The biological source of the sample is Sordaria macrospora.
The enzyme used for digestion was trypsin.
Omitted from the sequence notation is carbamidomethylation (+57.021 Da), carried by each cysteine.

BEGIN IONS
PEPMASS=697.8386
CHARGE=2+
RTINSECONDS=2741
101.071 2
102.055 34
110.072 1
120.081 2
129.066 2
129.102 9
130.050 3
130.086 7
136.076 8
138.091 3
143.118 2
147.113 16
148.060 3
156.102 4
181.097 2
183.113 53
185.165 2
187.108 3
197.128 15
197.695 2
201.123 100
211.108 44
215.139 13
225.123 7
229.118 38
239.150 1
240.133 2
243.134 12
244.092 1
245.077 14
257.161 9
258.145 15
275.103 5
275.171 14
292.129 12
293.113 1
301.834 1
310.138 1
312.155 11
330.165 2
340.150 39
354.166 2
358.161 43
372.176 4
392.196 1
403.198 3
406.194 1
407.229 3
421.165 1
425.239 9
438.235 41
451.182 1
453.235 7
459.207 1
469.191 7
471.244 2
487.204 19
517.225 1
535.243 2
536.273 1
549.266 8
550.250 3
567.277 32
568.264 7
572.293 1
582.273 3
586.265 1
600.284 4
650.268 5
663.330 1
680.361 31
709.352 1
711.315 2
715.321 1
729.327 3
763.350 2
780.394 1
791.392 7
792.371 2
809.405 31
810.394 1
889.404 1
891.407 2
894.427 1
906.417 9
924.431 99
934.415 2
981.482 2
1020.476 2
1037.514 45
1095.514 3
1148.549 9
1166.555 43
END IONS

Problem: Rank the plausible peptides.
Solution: EVEIDELEYQK
ID confidence: 99%

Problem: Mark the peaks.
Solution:
ion	m/z
y1	147.11
y2	275.17
y3	438.24
y4	567.28
y5	680.36
y6	809.41
y7	924.43
y8	1037.51
y9	1166.56
b2	229.12
b3	358.16
b4	471.24
b6	715.32
y1-H2O	129.10
y1-NH3	130.09
y2-H2O	257.16
y2-NH3	258.15
y4-H2O	549.27
y4-NH3	550.25
y5-NH3	663.33
y6-H2O	791.39
y6-NH3	792.37
y7-H2O	906.42
y9-H2O	1148.55
b2-H2O	211.11
b3-H2O	340.15
b4-H2O	453.24
b5-H2O	568.26
b7-H2O	810.39
a1	102.06
a2	201.12
a3	330.17
int EI-CO	215.14
int EI-H2O	225.12
int EI	243.13
int DE	245.08
int EY-H2O	275.10
int YQ	292.13
int EY	293.11
int ELE-H2O	354.17
int ELE	372.18
int LEY	406.19
int EIDE	487.20
int ELEY	535.24
immonium Q	101.07
immonium Y	136.08

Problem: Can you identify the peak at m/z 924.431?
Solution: That's y7 at m/z 924.431, in other words the last 7 residues (DELEYQK), charge 1+.

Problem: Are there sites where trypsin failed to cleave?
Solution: No site was missed.

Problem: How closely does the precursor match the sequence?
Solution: Calculated m/z 697.8379 implies an error of +1.0 ppm.